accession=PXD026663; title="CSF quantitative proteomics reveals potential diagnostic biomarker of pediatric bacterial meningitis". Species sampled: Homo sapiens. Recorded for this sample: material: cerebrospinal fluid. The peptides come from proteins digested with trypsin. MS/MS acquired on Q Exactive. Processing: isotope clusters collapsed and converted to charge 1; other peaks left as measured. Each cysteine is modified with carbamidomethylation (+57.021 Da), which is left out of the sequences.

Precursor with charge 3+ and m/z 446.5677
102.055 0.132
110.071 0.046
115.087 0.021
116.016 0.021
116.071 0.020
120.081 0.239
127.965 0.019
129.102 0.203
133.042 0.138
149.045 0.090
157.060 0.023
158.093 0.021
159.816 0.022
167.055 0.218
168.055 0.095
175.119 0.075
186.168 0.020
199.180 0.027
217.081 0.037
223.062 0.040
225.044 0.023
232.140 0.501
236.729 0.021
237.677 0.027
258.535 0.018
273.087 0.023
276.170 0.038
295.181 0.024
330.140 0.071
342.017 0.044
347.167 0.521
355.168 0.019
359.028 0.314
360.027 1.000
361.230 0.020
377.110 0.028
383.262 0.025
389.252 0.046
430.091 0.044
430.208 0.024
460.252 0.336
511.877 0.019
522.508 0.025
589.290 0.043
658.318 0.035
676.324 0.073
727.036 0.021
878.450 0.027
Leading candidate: FKLICSELN[Deamidated]GR (99%)
Molecular formula: C58H96N16O18S
Calculated monoisotopic mass: 1336.6809 Da
Precursor error: +0.3 ppm
Share of listed intensity explained: 48%
Cleavages seen: 8 of 10
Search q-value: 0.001
Source protein: Calsyntenin-1 (CLSTN1, O94985)
Location: 790-800
Organism: Homo sapiens
Order not fixed by the main ion series: F1-K2, I4-C5
Peak labels: imm E at 102.055, imm F at 120.081, imm C(cam) at 133.042, y1-17 at 158.093, y1 at 175.119, internal-SE at 217.081, y2 at 232.140, b2 at 276.170, y3-17 at 330.140, y3 at 347.167, internal-CSE at 377.110, b3 at 389.252, y4 at 460.252, y5 at 589.290, y6-18 at 658.318, y6 at 676.324, b7 at 878.450